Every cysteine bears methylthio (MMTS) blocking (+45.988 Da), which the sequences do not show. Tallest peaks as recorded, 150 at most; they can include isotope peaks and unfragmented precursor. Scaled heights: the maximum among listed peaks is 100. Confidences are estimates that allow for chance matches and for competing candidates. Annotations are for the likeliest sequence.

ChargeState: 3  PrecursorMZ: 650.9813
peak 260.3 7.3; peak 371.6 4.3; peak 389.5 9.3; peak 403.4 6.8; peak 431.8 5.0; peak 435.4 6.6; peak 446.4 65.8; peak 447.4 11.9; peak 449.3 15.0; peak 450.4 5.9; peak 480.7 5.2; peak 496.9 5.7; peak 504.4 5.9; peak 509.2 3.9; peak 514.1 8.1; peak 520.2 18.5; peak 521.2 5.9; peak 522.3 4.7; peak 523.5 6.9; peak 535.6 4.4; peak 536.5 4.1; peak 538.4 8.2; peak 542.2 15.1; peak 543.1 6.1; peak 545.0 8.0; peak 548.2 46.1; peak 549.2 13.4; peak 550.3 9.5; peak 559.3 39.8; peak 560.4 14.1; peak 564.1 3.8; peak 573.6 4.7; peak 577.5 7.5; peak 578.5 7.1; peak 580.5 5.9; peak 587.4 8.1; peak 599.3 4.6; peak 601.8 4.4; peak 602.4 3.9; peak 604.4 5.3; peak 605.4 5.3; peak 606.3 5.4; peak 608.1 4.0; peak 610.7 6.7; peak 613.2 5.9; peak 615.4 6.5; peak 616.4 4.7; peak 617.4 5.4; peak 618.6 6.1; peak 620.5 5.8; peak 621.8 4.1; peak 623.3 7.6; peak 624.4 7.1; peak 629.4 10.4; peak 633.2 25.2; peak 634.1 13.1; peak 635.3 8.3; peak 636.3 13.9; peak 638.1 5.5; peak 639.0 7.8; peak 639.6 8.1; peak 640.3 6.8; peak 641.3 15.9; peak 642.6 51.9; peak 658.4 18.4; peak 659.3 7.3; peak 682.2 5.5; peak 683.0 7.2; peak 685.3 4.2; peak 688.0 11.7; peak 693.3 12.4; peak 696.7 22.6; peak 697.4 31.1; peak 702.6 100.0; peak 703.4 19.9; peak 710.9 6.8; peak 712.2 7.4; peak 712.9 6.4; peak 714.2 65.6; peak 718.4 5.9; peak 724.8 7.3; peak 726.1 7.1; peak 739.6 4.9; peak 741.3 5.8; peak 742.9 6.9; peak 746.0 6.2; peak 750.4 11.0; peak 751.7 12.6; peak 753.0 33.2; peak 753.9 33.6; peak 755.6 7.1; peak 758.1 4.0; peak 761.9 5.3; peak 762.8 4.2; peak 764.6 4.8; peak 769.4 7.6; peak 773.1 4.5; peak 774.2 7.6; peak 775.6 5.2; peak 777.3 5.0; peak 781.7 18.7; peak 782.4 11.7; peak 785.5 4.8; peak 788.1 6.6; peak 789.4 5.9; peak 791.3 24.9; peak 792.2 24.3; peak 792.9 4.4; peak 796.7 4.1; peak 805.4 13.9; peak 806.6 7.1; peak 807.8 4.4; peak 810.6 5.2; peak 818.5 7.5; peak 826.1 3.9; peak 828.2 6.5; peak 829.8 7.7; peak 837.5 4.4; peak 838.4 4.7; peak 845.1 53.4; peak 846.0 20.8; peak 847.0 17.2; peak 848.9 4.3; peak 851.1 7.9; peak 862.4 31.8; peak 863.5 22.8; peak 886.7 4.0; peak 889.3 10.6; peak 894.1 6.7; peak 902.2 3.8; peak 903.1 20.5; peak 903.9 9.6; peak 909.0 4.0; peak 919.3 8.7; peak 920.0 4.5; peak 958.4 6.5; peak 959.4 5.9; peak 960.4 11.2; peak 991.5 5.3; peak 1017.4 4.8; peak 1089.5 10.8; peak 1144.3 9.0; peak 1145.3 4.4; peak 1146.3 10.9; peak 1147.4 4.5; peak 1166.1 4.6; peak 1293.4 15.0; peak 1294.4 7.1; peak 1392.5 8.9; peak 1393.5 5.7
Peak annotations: 431.8 -> y8++, 446.4 -> y4, 447.4 -> y4 M+1, 520.2 -> a4, 548.2 -> b4, 549.2 -> b4 M+1, 559.3 -> y5, 560.4 -> y5 M+1, 587.4 -> y11-H2O++, 640.3 -> y6-H2O, 658.4 -> y6, 659.3 -> y6 M+1, 693.3 -> y13-H2O++, 696.7 -> b12++, 702.6 -> y13++, 751.7 -> y14++, 753.0 -> b13++, 805.4 -> y7, 806.6 -> y7 M+1, 845.1 -> y15++, 862.4 -> y8, 889.3 -> b7, 903.1 -> b16++, 919.3 -> y16++, 960.4 -> b8, 991.5 -> y9, 1089.5 -> b9, 1146.3 -> b10, 1147.4 -> b10 M+1, 1293.4 -> b11, 1294.4 -> b11 M+1, 1392.5 -> b12, 1393.5 -> b12 M+1
Possible identities: {"ICWVPDEAEGFVLGEIK": 0.99}
Mods: only the fixed ones
Molecular formula: C89H135N19O26S2
Share of listed intensity explained: 39%
Bonds covered: 12 of 16

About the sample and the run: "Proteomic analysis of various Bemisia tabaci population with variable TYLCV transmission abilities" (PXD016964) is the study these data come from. Derived from Bemisia tabaci. Sample conditions: material: whole adult insects; medium: cotton seedlings. The proteins were cleaved with trypsin. Mass spectrometer used: LTQ Orbitrap Velos. Low-resolution MS/MS; allow 0.5 m/z on fragment masses.